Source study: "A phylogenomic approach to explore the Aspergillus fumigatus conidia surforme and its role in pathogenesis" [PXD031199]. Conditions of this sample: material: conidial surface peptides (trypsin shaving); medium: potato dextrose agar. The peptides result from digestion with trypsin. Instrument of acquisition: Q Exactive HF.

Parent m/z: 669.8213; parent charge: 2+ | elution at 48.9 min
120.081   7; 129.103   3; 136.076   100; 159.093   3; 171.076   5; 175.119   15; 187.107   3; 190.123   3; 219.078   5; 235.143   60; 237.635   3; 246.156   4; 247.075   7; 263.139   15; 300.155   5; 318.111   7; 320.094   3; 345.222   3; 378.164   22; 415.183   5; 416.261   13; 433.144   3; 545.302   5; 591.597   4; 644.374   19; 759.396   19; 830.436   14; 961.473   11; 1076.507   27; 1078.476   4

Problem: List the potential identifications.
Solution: {"YVDMADVEAVAR": "99%"}

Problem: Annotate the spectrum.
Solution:
m/z 136.076: immonium Y
m/z 175.119: y(1)
m/z 219.078: DM-28 internal
m/z 235.143: a(2)
m/z 246.156: y(2)
m/z 247.075: DM internal
m/z 263.139: b(2)
m/z 300.155: VEA internal
m/z 318.111: DMA internal
m/z 345.222: y(3)
m/z 378.164: b(3)
m/z 415.183: ADVE internal
m/z 416.261: y(4)
m/z 545.302: y(5)
m/z 644.374: y(6)
m/z 759.396: y(7)
m/z 830.436: y(8)
m/z 961.473: y(9)
m/z 1076.507: y(10)